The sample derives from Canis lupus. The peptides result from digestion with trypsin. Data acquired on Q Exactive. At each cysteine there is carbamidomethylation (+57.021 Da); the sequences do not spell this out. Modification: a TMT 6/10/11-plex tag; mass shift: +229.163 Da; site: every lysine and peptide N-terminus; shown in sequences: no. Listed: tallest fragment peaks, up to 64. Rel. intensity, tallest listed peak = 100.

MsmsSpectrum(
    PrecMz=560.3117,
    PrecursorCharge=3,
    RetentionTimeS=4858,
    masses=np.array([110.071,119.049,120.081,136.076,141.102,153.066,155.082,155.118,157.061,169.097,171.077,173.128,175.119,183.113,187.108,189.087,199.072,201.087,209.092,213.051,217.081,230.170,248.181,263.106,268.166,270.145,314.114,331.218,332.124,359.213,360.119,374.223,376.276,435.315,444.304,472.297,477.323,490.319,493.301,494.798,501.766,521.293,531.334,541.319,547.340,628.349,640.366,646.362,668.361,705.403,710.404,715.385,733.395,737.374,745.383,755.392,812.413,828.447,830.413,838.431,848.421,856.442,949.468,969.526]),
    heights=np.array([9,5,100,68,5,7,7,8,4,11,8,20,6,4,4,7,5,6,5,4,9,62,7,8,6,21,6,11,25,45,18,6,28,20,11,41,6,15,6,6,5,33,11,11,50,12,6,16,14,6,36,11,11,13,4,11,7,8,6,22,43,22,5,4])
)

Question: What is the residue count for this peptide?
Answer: 11 amino acid residues.

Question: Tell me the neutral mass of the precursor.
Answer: A neutral mass of 1677.913 Da follows from (m/z − 1.00728) × 3.

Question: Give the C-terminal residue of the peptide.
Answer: Lysine, symbol K.

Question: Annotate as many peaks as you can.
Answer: [(120.081, "imm(F)"), (136.076, "imm(Y)"), (171.077, "int ST-H2O"), (189.087, "int ST"), (230.170, "whole tag"), (374.223, "b2"), (376.276, "y1"), (490.319, "y2"), (493.301, "a3"), (521.293, "b3"), (547.340, "y3"), (640.366, "a4"), (668.361, "b4"), (710.404, "y4"), (755.392, "b5"), (828.447, "a6"), (838.431, "b6-H2O"), (856.442, "b6"), (969.526, "b7")]

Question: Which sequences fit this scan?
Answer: SGFFSTIYGNK (99%)

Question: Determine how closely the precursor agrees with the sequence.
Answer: Calculated m/z 560.3117 implies an error of 0.0 ppm.

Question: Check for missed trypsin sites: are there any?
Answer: Missed cleavages: none.